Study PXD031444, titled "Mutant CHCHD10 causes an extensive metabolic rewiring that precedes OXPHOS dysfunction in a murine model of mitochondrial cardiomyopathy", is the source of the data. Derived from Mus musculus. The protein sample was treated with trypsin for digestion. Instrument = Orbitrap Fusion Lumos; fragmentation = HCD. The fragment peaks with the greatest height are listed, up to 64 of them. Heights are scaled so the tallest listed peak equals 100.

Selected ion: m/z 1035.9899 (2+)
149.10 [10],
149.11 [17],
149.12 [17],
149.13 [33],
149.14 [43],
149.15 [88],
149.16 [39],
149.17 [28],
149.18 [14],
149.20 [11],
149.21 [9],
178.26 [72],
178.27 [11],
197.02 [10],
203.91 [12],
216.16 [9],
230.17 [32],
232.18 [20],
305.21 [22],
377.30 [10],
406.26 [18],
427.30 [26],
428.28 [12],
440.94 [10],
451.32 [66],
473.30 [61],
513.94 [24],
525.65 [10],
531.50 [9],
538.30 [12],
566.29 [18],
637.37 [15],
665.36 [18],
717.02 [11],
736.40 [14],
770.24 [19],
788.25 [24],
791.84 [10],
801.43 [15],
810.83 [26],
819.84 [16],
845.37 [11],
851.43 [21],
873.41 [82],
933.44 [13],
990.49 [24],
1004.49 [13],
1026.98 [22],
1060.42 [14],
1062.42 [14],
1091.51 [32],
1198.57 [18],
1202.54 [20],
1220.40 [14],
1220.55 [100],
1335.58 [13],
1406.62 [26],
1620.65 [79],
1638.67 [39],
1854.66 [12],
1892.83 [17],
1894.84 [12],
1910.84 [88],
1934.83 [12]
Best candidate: (+304.21)-TC(+57.02)VADESAANC(+57.02)DK(+304.21) + a sodium ion in place of a proton (+21.982 Da) (site open) - 90%
Neutral mass: 2069.965 Da
Ion assignments: y1 = 451.32 | y5 = 933.44 | y6 = 1004.49 | y7 = 1091.51 | y8 = 1220.55 | y9 = 1335.58 | y10 = 1406.62 | b1 = 406.26 | b2 = 566.29 | b3 = 665.36 | b4 = 736.40 | b5 = 851.43 | b12 = 1620.65 | y4-NH3 = 845.37 | y8-H2O = 1202.54 | a2 = 538.30 | a3 = 637.37 | p-H2O²⁺ = 1026.98 | cleaved tag = 305.21